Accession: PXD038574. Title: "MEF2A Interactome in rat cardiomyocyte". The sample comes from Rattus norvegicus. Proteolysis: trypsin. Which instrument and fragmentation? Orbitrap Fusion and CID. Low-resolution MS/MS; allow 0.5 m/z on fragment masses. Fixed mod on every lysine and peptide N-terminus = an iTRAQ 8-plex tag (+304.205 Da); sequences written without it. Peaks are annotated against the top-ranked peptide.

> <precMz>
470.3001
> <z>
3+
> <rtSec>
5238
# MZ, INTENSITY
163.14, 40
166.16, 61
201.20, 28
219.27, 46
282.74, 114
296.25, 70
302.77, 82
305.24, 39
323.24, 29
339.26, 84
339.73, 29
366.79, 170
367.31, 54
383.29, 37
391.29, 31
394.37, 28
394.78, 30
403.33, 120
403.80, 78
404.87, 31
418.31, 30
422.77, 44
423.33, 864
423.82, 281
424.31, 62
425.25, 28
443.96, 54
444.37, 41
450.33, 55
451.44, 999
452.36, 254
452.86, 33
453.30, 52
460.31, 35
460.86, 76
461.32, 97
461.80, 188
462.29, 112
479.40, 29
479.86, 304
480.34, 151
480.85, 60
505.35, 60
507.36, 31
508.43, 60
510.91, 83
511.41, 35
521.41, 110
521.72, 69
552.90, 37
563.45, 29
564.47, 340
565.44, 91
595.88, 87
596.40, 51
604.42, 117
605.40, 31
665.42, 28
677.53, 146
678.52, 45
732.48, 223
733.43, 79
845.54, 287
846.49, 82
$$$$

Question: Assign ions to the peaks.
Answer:
  451.44 y1 +K
  564.47 y2 +L
  282.74 y2²⁺
  677.53 y3 +L
  339.26 y3²⁺
  403.33 y4²⁺ +Q
  452.86 y5²⁺ +V
  505.35 b2 +EA
  604.42 b3 +V
  302.77 b3²⁺
  732.48 b4 +Q
  366.79 b4²⁺
  845.54 b5 +L
  423.33 b5²⁺
  479.86 b6²⁺ +L
  452.36 y1+i
  565.44 y2+i
  605.40 b3+i
  678.52 y3+i
  733.43 b4+i
  846.49 b5+i

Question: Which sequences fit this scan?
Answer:
* EAVQLLK: near certain, 98%

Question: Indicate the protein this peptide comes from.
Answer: Large ribosomal subunit protein uL4 (Rpl4, P50878), residues 166 to 172; the same sequence is also encoded elsewhere (other genes: 1).